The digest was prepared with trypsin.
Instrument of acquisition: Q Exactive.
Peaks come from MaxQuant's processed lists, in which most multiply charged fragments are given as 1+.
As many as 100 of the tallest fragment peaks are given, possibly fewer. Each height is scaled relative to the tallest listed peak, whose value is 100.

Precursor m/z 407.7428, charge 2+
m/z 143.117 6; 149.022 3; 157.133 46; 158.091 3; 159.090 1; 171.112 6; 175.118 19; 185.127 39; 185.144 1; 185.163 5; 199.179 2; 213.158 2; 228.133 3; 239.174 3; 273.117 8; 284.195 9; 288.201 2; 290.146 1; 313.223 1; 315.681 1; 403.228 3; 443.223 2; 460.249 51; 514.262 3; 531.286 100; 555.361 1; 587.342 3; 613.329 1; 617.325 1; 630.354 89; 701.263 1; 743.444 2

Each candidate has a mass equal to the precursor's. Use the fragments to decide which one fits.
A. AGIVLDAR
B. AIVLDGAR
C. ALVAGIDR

C: ALVAGIDR.

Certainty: very high
Interpreted peaks: 143.12 internal-VA-CO, 157.13 a2, 158.09 y1-NH3, 171.11 internal-VA, 175.12 y1, 185.13 b2, 185.16 internal-LV-CO, 213.16 internal-LV, 228.13 internal-VAG, 273.12 y2-NH3, 284.20 b3, 290.15 y2, 315.68 y6++, 403.23 y3, 443.22 y4-NH3, 460.25 y4, 514.26 y5-NH3, 531.29 y5, 613.33 y6-NH3, 630.35 y6, 743.44 y7